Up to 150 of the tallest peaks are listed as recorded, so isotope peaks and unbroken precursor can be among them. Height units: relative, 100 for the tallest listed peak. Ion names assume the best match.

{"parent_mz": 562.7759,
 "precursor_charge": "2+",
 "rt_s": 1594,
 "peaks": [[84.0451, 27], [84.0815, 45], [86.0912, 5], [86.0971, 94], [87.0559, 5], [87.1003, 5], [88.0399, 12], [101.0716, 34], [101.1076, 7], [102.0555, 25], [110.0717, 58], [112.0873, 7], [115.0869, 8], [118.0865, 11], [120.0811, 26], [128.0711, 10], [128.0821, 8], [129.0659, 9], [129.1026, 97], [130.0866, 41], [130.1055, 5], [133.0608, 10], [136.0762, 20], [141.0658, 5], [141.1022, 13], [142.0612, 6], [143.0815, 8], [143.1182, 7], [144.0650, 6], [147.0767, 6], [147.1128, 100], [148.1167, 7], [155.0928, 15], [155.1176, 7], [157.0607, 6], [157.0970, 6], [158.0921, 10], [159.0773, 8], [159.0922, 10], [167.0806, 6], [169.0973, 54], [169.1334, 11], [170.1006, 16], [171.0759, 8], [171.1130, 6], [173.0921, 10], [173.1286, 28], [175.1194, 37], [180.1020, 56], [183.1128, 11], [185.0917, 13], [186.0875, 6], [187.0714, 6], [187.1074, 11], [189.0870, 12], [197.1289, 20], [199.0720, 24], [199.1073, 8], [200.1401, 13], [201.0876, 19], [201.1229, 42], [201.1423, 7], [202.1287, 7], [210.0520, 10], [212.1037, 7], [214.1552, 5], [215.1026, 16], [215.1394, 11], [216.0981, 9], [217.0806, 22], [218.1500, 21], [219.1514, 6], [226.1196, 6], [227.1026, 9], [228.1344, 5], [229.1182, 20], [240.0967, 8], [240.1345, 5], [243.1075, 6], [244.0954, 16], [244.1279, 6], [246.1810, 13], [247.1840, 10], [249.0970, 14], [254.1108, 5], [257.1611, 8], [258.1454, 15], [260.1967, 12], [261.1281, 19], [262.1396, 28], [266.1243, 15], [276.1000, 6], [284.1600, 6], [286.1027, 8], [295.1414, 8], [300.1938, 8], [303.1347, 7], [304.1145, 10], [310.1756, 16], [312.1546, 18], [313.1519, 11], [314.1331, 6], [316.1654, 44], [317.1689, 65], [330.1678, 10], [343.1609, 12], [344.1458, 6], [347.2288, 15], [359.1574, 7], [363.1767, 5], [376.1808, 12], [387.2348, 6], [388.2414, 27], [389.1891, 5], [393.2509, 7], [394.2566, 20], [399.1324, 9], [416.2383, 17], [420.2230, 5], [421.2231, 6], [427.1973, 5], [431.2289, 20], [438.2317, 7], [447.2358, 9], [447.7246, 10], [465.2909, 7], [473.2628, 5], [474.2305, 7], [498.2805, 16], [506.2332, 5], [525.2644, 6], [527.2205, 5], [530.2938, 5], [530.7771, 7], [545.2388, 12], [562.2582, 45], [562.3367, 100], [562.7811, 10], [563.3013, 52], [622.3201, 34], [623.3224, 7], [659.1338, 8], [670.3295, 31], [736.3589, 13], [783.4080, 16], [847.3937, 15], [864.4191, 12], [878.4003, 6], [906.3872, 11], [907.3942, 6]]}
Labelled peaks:
  84.05 Imm-Q-NH3
  84.08 Imm-K-NH3
  86.10 Imm-L/I
  87.06 Imm-N
  87.10 Imm-L/I iso1
  101.07 Imm-Q
  101.11 Imm-K
  129.10 y1-H2O
  130.09 y1-NH3
  130.11 y1-H2O iso1
  136.08 Imm-Y
  147.11 y1
  148.12 y1 iso1
  197.13 b2-CH4SO
  261.13 b2
  310.18 y2
  389.19 b3
  420.22 y3-H2O
  438.23 y3
  474.23 y8-CH4SO 2+
  506.23 y8 2+
  525.26 y4
  530.78 prec-CH4SO 2+
  622.32 y5
  623.32 y5 iso1
  736.36 y6
  847.39 y7-NH3
  864.42 y7
ID: IM[Oxidation]QNPSQYK
Estimated confidence: high
Modified residues: oxidation on M2; Elemental formula: C48H77N13O16S; Theoretical neutral mass: 1123.5332 Da; Error: +3.6 ppm; Explained intensity: 27%; Source protein: Small ribosomal subunit protein uS13 (rps-18, O18240); Position in protein: 70-78; Protein's organism: Caenorhabditis elegans; Neutral mass: 1123.537 Da; Cleavage: one end was not made by the enzyme; Residues the ladder does not order: none

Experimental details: The study covers Caenorhabditis elegans and Homo sapiens. Cleaved with trypsin. Spectra were recorded on Q Exactive HF using HCD fragmentation.